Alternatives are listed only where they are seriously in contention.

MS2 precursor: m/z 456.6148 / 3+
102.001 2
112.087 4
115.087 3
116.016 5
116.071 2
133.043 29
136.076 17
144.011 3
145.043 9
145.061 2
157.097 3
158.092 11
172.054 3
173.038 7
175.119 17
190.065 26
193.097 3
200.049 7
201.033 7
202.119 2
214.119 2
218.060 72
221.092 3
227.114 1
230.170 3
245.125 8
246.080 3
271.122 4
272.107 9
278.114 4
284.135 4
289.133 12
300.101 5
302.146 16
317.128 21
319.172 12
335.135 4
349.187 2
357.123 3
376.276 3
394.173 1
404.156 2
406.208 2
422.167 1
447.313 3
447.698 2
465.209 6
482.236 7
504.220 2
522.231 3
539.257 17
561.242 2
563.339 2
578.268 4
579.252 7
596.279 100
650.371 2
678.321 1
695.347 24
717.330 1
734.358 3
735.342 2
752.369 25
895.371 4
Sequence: (tmt)-LGYSVTAAK(tmt) - highly likely, 90%
Modifications: a TMT 6/10/11-plex tag on the N-terminus and a TMT 6/10/11-plex tag on K9 | Elemental formula: C57[13C]8H108N12[15N]2O17 | Monoisotopic mass: 1366.8226 Da | Precursor mass error: -0.0 ppm | Explained intensity: 5% | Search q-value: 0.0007 | Protein: Sideroflexin-3 (SFXN3, Q9BWM7) | Position in protein: 214-222 | Protein's organism: Homo sapiens | Observed mass: 1366.823 Da | Residues whose order the peaks leave open: L1-Y3, V5-A7
Ion assignments:
102.001 2 ?
112.087 4 ?
115.087 3 ?
116.016 5 ?
116.071 2 ?
133.043 29 ?
136.076 17 Y immonium
144.011 3 ?
145.043 9 ?
145.061 2 ?
157.097 3 ?
158.092 11 ?
172.054 3 ?
173.038 7 ?
175.119 17 ?
190.065 26 ?
193.097 3 ?
200.049 7 ?
201.033 7 ?
202.119 2 ?
214.119 2 ?
218.060 72 ?
221.092 3 ?
227.114 1 ?
230.170 3 tag ion
245.125 8 ?
246.080 3 ?
271.122 4 ?
272.107 9 ?
278.114 4 ?
284.135 4 ?
289.133 12 ?
300.101 5 ?
302.146 16 ?
317.128 21 ?
319.172 12 ?
335.135 4 ?
349.187 2 ?
357.123 3 ?
376.276 3 y1
394.173 1 ?
404.156 2 ?
406.208 2 ?
422.167 1 ?
447.313 3 y2
447.698 2 ?
465.209 6 ?
482.236 7 ?
504.220 2 ?
522.231 3 ?
539.257 17 ?
561.242 2 ?
563.339 2 b3
578.268 4 ?
579.252 7 ?
596.279 100 ?
650.371 2 b4
678.321 1 ?
695.347 24 ?
717.330 1 ?
734.358 3 ?
735.342 2 ?
752.369 25 ?
895.371 4 ?

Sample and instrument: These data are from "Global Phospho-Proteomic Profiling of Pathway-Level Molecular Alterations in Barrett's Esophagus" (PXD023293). Organism of origin: Homo sapiens. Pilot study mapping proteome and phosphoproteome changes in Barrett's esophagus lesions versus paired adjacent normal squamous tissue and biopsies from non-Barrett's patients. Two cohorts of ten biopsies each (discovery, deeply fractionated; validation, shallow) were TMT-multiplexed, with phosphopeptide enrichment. Sample conditions: material: esophageal biopsy; multiplexed: Barrett's esophagus, paired adjacent normal and non-Barrett's control biopsies. Protein digestion was performed with trypsin. The mass spectrometer used for acquisition was Q Exactive HF-X. Charge deconvolution was applied to those fragments whose charge was readable.